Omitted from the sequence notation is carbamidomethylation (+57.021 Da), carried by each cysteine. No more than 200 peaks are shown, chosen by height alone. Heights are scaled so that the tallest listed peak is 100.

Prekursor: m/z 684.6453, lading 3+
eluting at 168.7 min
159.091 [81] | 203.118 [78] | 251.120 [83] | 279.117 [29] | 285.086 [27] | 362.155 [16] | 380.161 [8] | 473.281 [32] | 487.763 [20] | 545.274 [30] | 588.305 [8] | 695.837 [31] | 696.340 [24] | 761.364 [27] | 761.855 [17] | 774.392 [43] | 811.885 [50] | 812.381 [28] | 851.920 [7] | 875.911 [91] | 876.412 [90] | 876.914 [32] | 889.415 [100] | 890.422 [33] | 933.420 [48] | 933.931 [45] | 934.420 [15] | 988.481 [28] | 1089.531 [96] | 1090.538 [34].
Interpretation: WDGATMSVDDMINEGVRR
Chance of being right: 90%
Other candidates: none found
Molecular formula: C84H134N26O30S2; Monoisotopic mass: 2050.9201 Da; Intensity explained: 54%; Backbone bonds with an ion: 7 of 17; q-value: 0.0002; Protein match: Fumarate hydratase class I (PP_0897, Q88PF3); Organism: Pseudomonas putida; Precursor neutral mass: 2050.914 Da
Peaks accounted for: 487.763 [y8^2]; 1089.531 [y9]; 545.274 [y9^2]; 695.837 [y12^2]; 761.364 [y13^2]; 811.885 [y14^2]; 875.911 [y16^2]; 933.420 [y17^2]; 159.091 [immonium W]; 696.340 [y12^2 isotope]; 812.381 [y14^2 isotope]; 876.412 [y16^2 isotope]; 876.914 [y16^2 2nd isotope]; 1090.538 [y9 isotope]
Another precursor seems to contribute: FMTVDWDGQIR (2+), giving 279.117 [b2]; 380.161 [b3]; 473.281 [y4]; 588.305 [y5]; 889.415 [y7]; 988.481 [y8]

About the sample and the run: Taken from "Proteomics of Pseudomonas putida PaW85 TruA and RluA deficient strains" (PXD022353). Derived from Pseudomonas putida KT2440. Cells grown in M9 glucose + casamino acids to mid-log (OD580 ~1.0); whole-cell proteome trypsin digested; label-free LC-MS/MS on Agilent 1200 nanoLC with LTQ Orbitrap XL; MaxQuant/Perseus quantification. Sample conditions: strain: PaW85 (KT2440 isogenic); material: whole cells; genotype: rluA deletion; medium: M9 glucose + casamino acids; time: mid-log phase. Digestion enzyme: trypsin. The mass spectrometer used for acquisition was LTQ Orbitrap XL.